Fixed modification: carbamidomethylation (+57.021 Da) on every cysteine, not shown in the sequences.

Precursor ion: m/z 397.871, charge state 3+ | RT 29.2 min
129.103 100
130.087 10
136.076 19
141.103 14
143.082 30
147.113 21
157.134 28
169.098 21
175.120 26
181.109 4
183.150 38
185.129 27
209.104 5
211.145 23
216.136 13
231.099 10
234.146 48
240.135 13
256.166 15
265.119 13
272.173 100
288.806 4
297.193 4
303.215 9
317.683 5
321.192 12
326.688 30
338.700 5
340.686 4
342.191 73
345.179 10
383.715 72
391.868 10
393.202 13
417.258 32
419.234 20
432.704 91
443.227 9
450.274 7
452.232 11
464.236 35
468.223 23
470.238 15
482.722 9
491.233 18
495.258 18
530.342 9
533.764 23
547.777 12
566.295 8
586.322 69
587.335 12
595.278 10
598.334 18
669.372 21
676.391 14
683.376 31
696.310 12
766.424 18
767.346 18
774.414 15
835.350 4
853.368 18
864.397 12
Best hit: PIKEEMTESK
Estimated confidence: 99%
Modified residues: none | Formula: C50H86N12O19S | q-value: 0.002 | Source protein: U2 snRNP-associated SURP motif-containing protein (U2SURP, O15042) | Protein positions: 820-829 | Protein's organism: Homo sapiens | Neutral mass: 1190.591 Da | Peptide ends: one end was not made by the enzyme
Labelled peaks:
129.103: y1-H2O
130.087: y1-NH3
147.113: y1
183.150: a2
211.145: b2
216.136: y2-H2O
234.146: y2
345.179: y3-H2O
391.868: prec-H2O+++
450.274: b4-H2O
464.236: y4
482.722: y8-NH3++
491.233: y8++
547.777: y9++
595.278: y5
835.350: y7-H2O
853.368: y7

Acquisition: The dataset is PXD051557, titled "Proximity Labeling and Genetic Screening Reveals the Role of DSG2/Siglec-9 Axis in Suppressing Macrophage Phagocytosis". Taxonomy: Homo sapiens. Conditions of this sample: strain: A375 melanoma cell line; material: cells; extract: streptavidin enrichment of biotinylated proteins. Proteolysis: trypsin. Note that the data were acquired on Q Exactive with HCD fragmentation.